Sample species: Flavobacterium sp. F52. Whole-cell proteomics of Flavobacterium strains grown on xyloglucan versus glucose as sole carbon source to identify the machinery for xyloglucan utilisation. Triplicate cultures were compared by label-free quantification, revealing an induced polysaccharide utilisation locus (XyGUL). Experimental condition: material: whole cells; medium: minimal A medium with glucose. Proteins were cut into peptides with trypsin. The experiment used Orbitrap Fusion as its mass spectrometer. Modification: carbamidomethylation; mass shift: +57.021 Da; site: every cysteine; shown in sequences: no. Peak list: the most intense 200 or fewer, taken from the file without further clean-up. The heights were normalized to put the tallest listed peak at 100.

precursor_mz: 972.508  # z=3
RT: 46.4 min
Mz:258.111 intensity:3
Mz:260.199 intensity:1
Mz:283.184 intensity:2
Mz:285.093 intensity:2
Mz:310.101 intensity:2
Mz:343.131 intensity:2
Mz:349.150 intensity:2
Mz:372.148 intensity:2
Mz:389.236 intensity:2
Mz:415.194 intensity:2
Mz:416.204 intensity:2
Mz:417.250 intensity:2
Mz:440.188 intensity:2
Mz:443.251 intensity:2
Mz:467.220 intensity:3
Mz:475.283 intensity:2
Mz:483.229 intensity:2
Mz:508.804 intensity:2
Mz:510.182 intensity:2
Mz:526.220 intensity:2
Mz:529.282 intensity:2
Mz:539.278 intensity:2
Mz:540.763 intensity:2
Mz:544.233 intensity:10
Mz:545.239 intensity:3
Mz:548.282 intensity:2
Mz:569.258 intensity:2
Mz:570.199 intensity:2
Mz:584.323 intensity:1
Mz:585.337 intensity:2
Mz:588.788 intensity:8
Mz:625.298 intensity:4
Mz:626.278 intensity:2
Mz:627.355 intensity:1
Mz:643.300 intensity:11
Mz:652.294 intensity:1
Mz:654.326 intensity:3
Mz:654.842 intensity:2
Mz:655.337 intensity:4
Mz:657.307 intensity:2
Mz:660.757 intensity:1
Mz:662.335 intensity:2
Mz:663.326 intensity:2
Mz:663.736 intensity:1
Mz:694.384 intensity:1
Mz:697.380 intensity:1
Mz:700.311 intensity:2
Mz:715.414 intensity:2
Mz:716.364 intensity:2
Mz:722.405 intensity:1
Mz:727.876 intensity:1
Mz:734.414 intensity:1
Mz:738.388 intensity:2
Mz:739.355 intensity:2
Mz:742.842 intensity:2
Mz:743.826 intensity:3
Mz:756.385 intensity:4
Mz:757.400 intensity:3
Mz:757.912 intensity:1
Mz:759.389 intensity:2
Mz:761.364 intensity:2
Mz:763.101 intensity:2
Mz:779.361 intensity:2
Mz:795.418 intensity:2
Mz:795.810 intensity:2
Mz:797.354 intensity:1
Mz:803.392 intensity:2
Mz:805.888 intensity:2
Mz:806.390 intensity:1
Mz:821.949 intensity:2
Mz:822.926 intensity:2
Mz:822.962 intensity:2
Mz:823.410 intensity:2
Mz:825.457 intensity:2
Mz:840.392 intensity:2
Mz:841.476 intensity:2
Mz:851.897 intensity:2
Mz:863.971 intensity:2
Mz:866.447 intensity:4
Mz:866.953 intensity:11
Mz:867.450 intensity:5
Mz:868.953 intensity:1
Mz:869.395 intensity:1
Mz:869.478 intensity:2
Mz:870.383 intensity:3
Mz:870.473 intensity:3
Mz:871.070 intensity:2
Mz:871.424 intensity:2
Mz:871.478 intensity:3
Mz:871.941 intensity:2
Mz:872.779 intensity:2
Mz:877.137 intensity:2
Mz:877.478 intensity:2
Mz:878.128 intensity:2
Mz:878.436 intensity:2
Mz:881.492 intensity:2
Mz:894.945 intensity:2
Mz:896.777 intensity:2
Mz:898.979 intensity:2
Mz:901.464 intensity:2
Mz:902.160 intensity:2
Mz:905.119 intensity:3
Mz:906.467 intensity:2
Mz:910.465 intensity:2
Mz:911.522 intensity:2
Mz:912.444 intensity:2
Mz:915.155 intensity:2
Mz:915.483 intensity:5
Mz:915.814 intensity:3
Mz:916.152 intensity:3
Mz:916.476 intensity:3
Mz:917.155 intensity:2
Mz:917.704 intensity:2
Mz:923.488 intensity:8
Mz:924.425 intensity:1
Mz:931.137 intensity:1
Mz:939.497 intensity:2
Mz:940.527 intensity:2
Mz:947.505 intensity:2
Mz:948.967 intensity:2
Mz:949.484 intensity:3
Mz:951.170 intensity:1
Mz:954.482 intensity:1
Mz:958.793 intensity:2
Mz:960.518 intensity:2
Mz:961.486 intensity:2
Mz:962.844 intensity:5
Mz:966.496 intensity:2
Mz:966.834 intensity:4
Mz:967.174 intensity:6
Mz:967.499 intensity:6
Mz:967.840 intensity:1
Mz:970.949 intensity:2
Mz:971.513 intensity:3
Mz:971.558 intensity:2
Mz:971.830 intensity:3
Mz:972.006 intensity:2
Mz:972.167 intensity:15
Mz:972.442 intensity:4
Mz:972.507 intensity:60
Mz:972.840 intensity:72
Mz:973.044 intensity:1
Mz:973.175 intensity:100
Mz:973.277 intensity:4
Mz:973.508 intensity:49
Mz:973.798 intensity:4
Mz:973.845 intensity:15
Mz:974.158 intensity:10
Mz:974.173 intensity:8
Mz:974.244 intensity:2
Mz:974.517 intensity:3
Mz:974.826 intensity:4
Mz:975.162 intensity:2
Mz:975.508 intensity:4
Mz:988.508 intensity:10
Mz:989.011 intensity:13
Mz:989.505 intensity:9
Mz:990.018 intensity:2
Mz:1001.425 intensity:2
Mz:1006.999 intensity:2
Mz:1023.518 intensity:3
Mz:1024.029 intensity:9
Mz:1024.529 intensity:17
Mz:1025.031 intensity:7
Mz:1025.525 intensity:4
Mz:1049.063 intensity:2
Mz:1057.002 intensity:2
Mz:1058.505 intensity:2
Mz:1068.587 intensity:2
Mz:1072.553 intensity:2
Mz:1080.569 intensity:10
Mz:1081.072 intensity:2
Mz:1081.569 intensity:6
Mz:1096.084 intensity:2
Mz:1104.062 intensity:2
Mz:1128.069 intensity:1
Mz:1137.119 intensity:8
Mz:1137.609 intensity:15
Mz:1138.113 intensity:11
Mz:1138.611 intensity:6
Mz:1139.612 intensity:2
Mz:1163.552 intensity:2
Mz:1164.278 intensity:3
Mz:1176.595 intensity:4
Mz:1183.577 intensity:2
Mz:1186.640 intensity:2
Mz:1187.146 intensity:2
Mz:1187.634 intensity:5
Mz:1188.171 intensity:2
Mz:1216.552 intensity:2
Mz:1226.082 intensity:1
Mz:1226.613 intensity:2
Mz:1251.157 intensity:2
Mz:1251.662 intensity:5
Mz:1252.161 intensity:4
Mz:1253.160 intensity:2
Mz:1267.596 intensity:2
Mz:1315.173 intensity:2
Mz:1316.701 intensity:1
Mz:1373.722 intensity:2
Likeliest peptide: TANQEVLLAMLPVLDDFDRATVEINK
Estimated confidence: probable
Other possibilities: none
Chemical formula: C128H211N33O42S
Explained intensity: 53%
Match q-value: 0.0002
Neutral mass: 2914.502 Da
Peak labels: internal NQE (372.148); b4+ (415.194); internal TVEI (443.251); b5-H2O+ (526.220); b5+ (544.233); b5+ isotope (545.239); b6-H2O+ (625.298); b6-NH3+ (626.278); b6+ (643.300); y11++ (654.326); b7-H2O+ (738.388); b7-NH3+ (739.355); b7+ (756.385); y7-NH3+ (757.400); y13-H2O++ (759.389); a8+ (841.476); y15++ (866.447); b8+ (869.478); y23+++ (877.137); y23+++ isotope (877.478); b9-NH3+ (923.488); p-H2O+++ (966.496); p-NH3+++ (966.834); p-NH3+++ isotope (967.174); p+++ (972.507); p+++ isotope (972.840); p+++ 2nd isotope (973.175); p+++ 3rd isotope (973.508); y17++ (988.508); y17++ isotope (989.011); y17++ 2nd isotope (989.505); y18++ (1024.029); y18++ isotope (1024.529); y18++ 2nd isotope (1025.031); y18++ 3rd isotope (1025.525); y19++ (1080.569); y19++ isotope (1081.072); y20++ (1137.119); y21++ (1186.640); y21++ isotope (1187.146); y22++ (1251.157); y22++ isotope (1251.662); y22++ 2nd isotope (1252.161); y23++ (1315.173)